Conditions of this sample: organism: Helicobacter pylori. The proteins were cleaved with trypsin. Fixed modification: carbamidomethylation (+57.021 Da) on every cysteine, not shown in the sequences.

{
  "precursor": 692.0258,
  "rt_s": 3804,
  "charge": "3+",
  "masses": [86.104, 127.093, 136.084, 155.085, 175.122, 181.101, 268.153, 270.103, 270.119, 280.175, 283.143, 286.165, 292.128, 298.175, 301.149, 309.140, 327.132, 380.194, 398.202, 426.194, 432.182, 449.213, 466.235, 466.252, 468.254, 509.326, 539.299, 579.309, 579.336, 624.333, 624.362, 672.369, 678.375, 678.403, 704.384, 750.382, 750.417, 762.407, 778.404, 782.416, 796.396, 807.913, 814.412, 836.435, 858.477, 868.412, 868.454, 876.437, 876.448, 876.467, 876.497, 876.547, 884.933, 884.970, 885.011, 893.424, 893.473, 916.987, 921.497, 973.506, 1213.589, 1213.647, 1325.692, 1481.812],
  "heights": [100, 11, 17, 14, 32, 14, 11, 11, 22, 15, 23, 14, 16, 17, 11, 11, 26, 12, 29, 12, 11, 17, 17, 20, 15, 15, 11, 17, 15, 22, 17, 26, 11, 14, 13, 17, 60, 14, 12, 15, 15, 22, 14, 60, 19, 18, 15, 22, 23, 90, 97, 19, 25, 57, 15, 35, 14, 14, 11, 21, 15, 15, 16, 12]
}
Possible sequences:
  GALPGDGVLM(ox)RDPTVIYQR | 99%
Modifications: oxidation on M10; Chemical formula: C90H148N26O28S; Calculated monoisotopic mass: 2073.0677 Da; Cleavages seen: 10 of 18; Precursor neutral mass: 2073.056 Da; Order not shown by the fragments: G1-A2, G5-D6, G7-V8, L9-D12, P13-T14, Y17-Q18
Interpreted peaks: 175.12 -> y1+, 466.24 -> y3+, 579.34 -> y4+, 678.40 -> y5+, 876.50 -> y7+, 704.38 -> y11++, 782.42 -> y13++, 868.45 -> y15++, 916.99 -> y16++, 973.51 -> y17++, 286.17 -> y2-NH3+, 449.21 -> y3-NH3+, 858.48 -> y7-H2O+, 884.97 -> y16-CH4SO++, 762.41 -> b9-H2O+, 796.40 -> b16-NH3++, 298.18 -> int PTV, 327.13 -> int PGDG